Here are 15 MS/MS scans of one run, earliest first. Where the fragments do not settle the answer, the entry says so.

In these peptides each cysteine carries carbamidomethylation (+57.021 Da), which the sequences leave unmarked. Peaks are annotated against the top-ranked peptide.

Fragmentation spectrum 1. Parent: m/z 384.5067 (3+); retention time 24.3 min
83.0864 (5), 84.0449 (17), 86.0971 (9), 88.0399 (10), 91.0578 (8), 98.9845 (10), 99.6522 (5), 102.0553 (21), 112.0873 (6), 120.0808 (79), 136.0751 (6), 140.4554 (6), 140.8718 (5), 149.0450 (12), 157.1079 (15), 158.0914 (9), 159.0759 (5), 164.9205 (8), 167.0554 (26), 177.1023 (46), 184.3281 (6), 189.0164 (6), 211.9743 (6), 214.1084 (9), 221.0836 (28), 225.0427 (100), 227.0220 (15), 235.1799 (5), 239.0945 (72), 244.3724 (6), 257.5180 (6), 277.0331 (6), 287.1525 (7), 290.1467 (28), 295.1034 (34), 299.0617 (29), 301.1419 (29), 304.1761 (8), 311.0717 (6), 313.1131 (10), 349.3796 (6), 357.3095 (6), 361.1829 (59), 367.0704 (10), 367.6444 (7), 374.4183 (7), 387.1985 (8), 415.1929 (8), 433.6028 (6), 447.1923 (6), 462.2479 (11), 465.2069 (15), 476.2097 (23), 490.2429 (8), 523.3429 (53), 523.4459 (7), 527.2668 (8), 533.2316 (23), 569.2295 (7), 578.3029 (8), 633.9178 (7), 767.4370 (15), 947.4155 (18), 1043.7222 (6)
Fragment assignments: y2 +DR 290.15; y3 +A 361.18; y4 +D 476.21; y5 +G 533.23; y8 +REE 947.42; b4 490.24; y1-18 157.11; y1-17 158.09; y8-18^2+ 465.21; b5-18^2+ 301.14; a2 177.10; a4 462.25; internal REE 415.19; immonium E-18 84.04; immonium D 88.04; immonium E 102.06; immonium R-17 112.09; immonium F 120.08
Likeliest peptide: GFREEGDADR - 90%
Explained intensity: 40%
Order taken from the database: G1-F2, R3-E4, D9-R10

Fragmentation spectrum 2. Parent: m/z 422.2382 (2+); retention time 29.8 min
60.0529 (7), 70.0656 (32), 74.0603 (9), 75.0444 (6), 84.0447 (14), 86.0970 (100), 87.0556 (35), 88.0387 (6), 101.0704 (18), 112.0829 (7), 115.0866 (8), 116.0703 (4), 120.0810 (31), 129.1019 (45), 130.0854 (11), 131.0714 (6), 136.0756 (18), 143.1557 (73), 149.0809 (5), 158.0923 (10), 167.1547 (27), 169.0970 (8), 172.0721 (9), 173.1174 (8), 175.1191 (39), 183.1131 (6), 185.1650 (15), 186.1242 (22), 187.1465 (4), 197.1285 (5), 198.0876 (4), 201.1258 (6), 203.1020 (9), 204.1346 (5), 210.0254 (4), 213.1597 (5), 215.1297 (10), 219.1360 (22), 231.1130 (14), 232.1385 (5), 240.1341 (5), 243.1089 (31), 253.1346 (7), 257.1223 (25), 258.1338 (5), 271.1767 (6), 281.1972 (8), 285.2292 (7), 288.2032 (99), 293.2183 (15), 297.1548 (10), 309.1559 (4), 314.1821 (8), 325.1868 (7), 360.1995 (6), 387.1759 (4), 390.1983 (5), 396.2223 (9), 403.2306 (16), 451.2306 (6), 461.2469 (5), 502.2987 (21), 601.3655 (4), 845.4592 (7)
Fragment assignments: y1 +R 175.12; y2 +L 288.20; y3 +D 403.23; y4 +V 502.30; y5 +V 601.37; b3 +AGN 243.11; y1-17 158.09; y2-17 271.18; a2 101.07; immonium L/I 86.10; immonium N 87.06; immonium D 88.04
Likeliest peptide: AGNVVDLR - 85%
Explained intensity: 39%
Order taken from the database: A1-N3

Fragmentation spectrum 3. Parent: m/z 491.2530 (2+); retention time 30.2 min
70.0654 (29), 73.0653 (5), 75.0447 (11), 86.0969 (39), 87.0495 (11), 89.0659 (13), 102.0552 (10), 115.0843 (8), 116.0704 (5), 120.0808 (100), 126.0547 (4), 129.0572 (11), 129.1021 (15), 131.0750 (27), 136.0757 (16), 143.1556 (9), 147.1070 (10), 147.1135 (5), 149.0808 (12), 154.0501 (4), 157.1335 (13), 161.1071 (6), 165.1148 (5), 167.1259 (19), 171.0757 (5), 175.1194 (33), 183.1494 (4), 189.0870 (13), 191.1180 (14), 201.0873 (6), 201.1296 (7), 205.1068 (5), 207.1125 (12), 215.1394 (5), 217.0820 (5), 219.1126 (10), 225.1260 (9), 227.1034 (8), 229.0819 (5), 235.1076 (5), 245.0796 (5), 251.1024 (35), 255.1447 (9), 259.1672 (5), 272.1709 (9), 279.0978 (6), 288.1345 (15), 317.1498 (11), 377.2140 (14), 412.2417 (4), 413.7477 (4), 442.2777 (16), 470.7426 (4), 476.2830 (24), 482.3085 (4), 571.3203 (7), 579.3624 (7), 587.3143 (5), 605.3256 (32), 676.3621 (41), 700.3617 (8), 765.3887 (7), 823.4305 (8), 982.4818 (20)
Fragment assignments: y1 +R 175.12; y3 +TT 377.21; y4 +V 476.28; y5 +E 605.33; y6 +A 676.36; y7 +F 823.43; y5-18 587.31; b3-18 288.13; immonium E 102.06; immonium F 120.08
Likeliest peptide: ASFAEVTTR - 99%
Explained intensity: 34%
Order taken from the database: A1-S2

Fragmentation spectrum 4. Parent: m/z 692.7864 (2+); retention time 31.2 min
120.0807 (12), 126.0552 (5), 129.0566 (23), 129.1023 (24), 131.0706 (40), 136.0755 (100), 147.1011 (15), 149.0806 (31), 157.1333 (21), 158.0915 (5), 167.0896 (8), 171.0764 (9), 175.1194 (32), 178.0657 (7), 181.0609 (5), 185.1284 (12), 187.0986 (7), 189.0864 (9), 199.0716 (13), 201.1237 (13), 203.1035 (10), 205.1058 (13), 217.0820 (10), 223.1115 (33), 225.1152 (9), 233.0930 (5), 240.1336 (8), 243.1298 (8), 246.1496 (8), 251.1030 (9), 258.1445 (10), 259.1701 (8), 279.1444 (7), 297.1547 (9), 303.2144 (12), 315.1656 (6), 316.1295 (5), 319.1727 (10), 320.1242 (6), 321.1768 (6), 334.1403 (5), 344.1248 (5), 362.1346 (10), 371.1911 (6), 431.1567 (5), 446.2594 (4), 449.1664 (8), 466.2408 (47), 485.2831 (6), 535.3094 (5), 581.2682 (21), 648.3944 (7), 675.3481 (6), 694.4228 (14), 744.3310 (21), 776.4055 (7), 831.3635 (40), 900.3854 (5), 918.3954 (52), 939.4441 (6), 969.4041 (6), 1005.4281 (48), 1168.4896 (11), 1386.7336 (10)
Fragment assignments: y1 +R 175.12; y3 +GS 319.17; y4 +F 466.24; y5 +D 581.27; y6 +Y 744.33; y7 +S 831.36; y8 +S 918.40; y9 +S 1005.43; y10 +Y 1168.49; b2 +ES 217.08; y1-17 158.09; y8-18 900.39; b2-18 199.07; b3-18 362.13; b4-18 449.17; a2 189.09; internal SY-18 233.09; internal SY 251.10; internal DFG 320.12; immonium F 120.08; immonium Y 136.08
Likeliest peptide: ESYSSSYDFGSR - 99%
Explained intensity: 51%
Order taken from the database: E1-S2, G10-S11

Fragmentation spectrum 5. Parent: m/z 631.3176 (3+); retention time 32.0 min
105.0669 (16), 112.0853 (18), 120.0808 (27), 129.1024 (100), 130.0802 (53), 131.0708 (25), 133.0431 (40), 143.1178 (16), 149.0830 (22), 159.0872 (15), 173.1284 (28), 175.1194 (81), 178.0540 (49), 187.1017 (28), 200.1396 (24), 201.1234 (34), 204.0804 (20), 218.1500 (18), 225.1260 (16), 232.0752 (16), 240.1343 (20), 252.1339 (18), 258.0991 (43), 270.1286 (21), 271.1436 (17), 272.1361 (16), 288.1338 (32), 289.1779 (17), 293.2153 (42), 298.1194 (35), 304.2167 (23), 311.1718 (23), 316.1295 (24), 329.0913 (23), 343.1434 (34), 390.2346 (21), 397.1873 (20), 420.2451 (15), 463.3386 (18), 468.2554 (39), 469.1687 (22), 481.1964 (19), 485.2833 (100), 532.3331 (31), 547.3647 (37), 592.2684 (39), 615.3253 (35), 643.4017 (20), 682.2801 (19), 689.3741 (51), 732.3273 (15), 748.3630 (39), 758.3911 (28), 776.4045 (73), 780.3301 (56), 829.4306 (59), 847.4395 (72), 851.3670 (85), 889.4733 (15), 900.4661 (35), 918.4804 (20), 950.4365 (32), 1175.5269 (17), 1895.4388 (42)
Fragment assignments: none
Likeliest peptide: no confident match

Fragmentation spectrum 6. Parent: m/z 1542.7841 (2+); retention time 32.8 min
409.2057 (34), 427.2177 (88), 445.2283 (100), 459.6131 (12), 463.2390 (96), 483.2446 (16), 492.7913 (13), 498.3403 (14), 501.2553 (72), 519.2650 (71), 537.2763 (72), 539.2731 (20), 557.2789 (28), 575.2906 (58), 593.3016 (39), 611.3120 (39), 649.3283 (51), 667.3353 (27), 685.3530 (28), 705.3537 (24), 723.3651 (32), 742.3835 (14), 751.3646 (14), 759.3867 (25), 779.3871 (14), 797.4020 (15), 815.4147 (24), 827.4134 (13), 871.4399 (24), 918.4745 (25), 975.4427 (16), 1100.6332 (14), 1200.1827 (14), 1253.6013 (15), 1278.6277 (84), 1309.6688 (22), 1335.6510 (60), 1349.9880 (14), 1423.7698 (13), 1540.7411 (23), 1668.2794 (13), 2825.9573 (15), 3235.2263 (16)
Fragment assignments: none
Likeliest peptide: no confident match

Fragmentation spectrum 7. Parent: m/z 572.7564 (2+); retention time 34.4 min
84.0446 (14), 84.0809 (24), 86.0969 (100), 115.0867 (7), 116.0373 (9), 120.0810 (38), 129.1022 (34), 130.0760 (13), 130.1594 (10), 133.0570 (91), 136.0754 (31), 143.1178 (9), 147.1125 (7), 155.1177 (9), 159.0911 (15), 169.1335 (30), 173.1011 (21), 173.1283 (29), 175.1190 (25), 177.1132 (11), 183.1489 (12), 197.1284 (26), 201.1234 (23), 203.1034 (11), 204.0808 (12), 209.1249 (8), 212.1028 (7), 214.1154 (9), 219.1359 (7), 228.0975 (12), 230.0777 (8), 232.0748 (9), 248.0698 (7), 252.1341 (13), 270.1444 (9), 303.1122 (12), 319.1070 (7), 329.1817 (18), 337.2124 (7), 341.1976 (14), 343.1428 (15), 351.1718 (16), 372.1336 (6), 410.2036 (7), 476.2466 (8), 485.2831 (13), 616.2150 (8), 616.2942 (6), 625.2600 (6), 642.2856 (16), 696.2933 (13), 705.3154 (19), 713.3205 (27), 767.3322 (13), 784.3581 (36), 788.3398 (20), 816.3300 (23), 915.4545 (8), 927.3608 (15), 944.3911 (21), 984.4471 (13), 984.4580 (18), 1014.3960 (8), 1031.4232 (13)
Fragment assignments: none
Likeliest peptide: unidentified

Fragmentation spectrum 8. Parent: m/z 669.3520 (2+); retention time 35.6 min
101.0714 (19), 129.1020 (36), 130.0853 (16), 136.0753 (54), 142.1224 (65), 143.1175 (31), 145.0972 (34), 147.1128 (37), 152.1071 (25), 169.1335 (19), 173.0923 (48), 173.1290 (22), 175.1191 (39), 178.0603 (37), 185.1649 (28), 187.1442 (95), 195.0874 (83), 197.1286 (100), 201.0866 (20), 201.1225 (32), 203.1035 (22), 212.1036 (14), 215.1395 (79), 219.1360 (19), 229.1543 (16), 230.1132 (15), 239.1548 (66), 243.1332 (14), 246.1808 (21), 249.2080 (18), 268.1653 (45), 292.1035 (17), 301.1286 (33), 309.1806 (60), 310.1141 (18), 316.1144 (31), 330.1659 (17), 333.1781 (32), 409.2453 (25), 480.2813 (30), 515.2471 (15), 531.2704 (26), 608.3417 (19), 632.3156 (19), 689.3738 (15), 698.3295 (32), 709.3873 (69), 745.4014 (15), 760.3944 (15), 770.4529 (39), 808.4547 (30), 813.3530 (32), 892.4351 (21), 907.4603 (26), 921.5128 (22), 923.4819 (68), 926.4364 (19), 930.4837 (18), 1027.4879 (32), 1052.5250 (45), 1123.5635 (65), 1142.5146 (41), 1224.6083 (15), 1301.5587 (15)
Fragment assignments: none
Likeliest peptide: unidentified

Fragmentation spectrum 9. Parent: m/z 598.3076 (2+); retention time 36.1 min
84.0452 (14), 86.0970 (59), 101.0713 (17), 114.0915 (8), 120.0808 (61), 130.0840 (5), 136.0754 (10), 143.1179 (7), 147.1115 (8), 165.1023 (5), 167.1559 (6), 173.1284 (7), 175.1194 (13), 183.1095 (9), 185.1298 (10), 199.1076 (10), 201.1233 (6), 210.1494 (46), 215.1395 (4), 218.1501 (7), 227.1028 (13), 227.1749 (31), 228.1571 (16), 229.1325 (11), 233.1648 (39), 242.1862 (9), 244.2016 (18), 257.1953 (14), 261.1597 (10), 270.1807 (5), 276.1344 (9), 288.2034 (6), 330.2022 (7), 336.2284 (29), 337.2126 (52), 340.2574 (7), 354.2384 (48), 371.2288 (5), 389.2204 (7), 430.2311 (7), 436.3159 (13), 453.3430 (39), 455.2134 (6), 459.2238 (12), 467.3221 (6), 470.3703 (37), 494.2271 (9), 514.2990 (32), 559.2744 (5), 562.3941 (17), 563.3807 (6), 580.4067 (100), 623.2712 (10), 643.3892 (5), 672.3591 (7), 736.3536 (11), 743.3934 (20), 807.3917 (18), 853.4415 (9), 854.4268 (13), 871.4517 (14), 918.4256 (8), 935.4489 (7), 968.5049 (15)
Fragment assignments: y1 +K 147.11; y2 +A 218.15; y4 +M(ox)E 494.23; y5 +E 623.27; y6 +L 736.35; y7 +A 807.39; y8 +Q 935.45; b2 +LF 261.16; b3 +Q 389.22; y1-17 130.08; y2-17 201.12; y4-64 430.23; y5-64 559.27; y6-64 672.36; y7-64 743.39; y8-64 871.45; y8-17 918.43; y8-18^2+ 459.22; a2 233.16; immonium E-18 84.05; immonium L/I 86.10; immonium Q 101.07; immonium F 120.08
Likeliest peptide: LFQALEM(ox)EAK - 99%
Explained intensity: 34%
Order taken from the database: L1-F2, M7-E8

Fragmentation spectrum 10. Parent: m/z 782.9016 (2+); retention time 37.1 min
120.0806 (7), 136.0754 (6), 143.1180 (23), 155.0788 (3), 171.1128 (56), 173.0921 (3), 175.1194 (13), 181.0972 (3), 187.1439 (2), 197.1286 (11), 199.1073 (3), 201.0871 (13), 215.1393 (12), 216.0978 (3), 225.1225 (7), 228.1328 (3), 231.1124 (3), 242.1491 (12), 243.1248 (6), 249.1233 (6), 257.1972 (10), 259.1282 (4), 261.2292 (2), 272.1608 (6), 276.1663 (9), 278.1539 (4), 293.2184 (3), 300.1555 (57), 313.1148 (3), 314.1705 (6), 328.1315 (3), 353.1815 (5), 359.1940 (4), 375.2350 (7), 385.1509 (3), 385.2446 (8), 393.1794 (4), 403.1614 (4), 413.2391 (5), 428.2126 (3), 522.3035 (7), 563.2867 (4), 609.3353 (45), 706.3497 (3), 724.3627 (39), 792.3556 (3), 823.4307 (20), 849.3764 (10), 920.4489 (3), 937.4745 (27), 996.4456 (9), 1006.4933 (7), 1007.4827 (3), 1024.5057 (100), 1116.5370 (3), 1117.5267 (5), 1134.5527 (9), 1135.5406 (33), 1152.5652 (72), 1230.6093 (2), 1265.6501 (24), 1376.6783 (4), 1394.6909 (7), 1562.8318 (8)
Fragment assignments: y1 +R 175.12; y2 +T 276.17; y3 +V 375.24; y4 +F 522.30; y5 +S 609.34; y6 +D 724.36; y7 +V 823.43; y8 +N 937.47; y9 +S 1024.51; y10 +Q 1152.57; y11 +I 1265.65; y12 +E 1394.69; b2 +VA 171.11; b3 +E 300.16; b4 +I 413.24; y6-18 706.35; y8-17 920.45; y9-18 1006.49; y9-17 1007.48; y10-18 1134.55; y10-17 1135.54; y12-18 1376.68; a2 143.12; a3 272.16; a4 385.24; internal AE-28 173.09; internal AE 201.09; internal QS 216.10; internal IQ 242.15; internal AEI 314.17; immonium F 120.08
Likeliest peptide: VAEIQSNVDSFVTR - 99%
Explained intensity: 80%
Order taken from the database: V1-A2

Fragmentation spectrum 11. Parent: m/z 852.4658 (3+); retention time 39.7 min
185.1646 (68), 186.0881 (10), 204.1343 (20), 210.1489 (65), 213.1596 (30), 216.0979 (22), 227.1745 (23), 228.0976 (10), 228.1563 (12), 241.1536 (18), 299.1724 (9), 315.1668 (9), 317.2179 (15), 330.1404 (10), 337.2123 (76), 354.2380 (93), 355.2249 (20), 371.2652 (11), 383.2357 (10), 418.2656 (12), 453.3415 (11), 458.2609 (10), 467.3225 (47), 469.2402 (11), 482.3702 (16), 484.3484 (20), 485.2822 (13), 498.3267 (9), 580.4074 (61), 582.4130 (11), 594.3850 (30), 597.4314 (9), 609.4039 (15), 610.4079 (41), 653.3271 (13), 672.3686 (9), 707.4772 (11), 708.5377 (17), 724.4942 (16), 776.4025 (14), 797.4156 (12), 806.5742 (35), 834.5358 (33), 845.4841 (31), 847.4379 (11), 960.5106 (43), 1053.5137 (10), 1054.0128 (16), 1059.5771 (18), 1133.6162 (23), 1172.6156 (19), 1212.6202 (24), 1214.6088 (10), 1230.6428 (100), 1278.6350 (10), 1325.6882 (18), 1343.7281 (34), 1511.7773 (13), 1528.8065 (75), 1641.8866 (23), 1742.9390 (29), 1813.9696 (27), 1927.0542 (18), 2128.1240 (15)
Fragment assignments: y2 +GK 204.13; y3 +I 317.22; y4 +T 418.27; y8 845.48; y9 +D 960.51; y10 +V 1059.58; y12 +GN 1230.64; y13 +I 1343.73; y13^2+ 672.37; y15 +GQ 1528.81; y16 +I 1641.89; y17 +T 1742.94; y18 +A 1813.97; y19 +L 1927.05; y21 +NS 2128.12; b2 +LV 213.16; y15-17 1511.78; a2 185.16; internal IGQ 299.17; internal VSQ 315.17; internal SQN 330.14
Likeliest peptide: LVSQNSLATIGQIGNVDANNKTIGK - 99%
Explained intensity: 39%
Order taken from the database: L1-V2, S3-Q4, N5-S6, G11-Q12, G14-N15, A18-K21, G24-K25

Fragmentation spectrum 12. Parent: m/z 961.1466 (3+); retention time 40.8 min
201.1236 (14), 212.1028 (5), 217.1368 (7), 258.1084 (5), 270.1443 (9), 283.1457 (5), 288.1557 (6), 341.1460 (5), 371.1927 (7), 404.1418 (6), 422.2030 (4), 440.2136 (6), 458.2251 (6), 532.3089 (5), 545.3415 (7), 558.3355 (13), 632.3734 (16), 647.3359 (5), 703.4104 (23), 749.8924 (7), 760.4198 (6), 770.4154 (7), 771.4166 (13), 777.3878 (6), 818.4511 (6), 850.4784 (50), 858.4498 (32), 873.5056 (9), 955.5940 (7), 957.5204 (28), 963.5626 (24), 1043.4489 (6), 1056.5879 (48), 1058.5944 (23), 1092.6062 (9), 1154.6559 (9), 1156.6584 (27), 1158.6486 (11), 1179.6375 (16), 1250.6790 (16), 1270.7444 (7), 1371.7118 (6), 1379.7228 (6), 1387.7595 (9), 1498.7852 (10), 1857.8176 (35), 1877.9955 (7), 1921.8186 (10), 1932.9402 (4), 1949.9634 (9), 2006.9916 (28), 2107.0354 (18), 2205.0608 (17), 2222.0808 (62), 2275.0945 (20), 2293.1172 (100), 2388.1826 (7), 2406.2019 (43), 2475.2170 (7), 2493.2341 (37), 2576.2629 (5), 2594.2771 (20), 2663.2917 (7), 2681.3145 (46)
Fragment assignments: y5 545.34; y6 +S 632.37; y7 +A 703.41; y8 +F 850.48; y9 +I 963.56; y10 +E 1092.61; y11 +S 1179.64; y12 +A 1250.68; y13 +E 1379.72; y18 1949.96; y19 +G 2006.99; y21 +NT 2222.08; y22 +A 2293.12; y23 +L 2406.20; y24 +S 2493.23; y25 +T 2594.28; y26 +S 2681.31; b2 +SL 201.12; b3 +S 288.16; y18-17 1932.94; y21-17 2205.06; y22-18 2275.09; y23-18 2388.18; y24-18 2475.22; y25-18 2576.26; y26-18 2663.29; b3-18 270.14; b4-18 371.19; b5-18 458.23
Likeliest peptide: SLSTSLANTGGNRNEEASEIFASGTIVR - 99%
Explained intensity: 60%
Order taken from the database: S1-L2, N8-T9, G11-E15, G24-R28

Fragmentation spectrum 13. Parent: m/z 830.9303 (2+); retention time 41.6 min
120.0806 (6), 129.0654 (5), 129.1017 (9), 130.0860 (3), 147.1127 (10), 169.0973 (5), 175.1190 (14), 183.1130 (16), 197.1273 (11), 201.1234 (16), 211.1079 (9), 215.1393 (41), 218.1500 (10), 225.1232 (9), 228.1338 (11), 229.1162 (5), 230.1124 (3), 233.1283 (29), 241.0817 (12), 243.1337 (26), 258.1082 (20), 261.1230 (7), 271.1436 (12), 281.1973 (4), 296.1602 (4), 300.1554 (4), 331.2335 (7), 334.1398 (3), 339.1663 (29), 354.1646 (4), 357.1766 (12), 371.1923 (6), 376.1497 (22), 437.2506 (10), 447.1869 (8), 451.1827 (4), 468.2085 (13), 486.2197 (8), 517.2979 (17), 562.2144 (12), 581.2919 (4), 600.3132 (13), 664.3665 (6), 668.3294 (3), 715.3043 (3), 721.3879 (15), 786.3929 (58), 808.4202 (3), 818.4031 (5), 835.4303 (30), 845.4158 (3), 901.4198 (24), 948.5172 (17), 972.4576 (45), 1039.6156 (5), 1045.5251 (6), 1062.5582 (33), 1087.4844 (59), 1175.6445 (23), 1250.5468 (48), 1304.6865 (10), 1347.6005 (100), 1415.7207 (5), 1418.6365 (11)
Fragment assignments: y1 +K 147.11; y2 +A 218.15; y3 +L 331.23; y5 +GE 517.30; y6 +F 664.37; y7 +G 721.39; y8 +N 835.43; y9 +I 948.52; y10 +N 1062.56; y11 +L 1175.64; y12 +E 1304.69; b2 +EV 229.12; b3 +Q 357.18; b4 +E 486.22; y1-18 129.10; y1-17 130.09; y8-17 818.40; y10-17 1045.53; y13-17 1415.72; b2-18 211.11; b3-18 339.17; b4-18 468.21; b5-18 581.29; b7-18 808.42; a2 201.12; internal GEL 300.16; internal FGE 334.14; internal QEL 371.19; immonium F 120.08
Likeliest peptide: EVQELNINGFGELAK - 99%
Explained intensity: 33%
Order taken from the database: E1-V2, G11-E12
Further peaks fit a co-eluting peptide: ELAPYDADWYYVR, charge 2, m/z 830.89; its peaks: y1 175.12; b2 243.13; y3 437.25; y4 600.31; y5 786.39; y6 901.42; y7 972.46; y8 1087.48; y9 1250.55; y10 1347.60; y11 1418.64

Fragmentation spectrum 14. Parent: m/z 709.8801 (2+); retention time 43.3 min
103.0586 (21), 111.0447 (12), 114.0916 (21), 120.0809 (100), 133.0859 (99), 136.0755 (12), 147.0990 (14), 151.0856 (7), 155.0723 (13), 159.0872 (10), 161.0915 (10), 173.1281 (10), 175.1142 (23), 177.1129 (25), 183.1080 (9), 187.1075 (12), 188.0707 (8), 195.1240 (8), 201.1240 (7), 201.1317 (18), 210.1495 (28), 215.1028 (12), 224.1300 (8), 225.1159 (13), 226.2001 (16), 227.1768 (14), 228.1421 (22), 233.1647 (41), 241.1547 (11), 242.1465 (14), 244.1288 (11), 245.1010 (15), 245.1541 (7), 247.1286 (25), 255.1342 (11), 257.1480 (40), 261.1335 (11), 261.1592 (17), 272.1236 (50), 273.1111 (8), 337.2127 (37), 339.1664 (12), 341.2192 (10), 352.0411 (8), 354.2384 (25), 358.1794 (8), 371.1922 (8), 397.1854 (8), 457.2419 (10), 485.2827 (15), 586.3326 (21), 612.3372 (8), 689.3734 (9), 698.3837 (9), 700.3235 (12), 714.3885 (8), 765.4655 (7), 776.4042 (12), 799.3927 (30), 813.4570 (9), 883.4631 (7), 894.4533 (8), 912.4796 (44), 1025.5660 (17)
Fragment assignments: none
Likeliest peptide: no confident match

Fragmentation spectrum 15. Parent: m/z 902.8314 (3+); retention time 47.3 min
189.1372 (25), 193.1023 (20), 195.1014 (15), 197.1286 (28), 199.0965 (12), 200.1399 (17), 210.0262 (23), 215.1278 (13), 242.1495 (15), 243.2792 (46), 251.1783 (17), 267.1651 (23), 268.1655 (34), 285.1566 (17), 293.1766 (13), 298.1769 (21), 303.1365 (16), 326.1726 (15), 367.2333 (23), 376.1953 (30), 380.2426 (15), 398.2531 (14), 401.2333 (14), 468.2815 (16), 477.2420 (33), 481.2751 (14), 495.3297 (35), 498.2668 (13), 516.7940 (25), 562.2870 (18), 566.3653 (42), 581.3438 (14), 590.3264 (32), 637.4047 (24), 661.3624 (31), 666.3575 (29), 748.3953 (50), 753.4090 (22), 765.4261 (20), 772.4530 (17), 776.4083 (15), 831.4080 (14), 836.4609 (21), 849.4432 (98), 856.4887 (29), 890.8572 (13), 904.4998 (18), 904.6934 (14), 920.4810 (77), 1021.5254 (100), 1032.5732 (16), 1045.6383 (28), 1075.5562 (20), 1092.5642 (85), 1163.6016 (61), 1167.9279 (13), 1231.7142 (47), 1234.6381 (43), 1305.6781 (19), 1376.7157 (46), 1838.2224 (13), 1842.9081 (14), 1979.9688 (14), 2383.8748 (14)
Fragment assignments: y4 376.20; y5 +T 477.24; y6 +I 590.33; y7 +A 661.36; y8 +S 748.40; y9 +T 849.44; y10 +A 920.48; y11 +T 1021.53; y12 +A 1092.56; y13 +A 1163.60; y14 +A 1234.64; y15 +A 1305.68; y16 +A 1376.72; y29^3+ 836.46; b2 +AK 200.14; b6 566.37; b14 1231.71; b18^2+ 772.45; internal PV 197.13; internal VAA 242.15; internal PVA 268.17; internal NAV 285.16; internal PVAV 367.23; internal PVAAAA 481.28
Likeliest peptide: AKPVAVPVAAAANAVAAAAATATSAITGGSR - 98%
Explained intensity: 57%
Order taken from the database: A1-K2, P3-V6, P7-A14, G28-R31

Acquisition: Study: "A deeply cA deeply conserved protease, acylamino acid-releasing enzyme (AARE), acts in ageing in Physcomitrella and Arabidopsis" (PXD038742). The study examines the role of acylamino acid-releasing enzymes (AARE), proteases acting on oxidized proteins, in plant ageing in the moss Physcomitrella and in Arabidopsis. Proteomics here covers immunoprecipitations of Citrine-tagged PpAARE isoforms from Physcomitrella protonema to identify the tagged protein and its interaction partners, including other AARE isoforms. Sample conditions: organism: Physcomitrella patens. The sample was digested using trypsin. Acquisition was done on Q Exactive.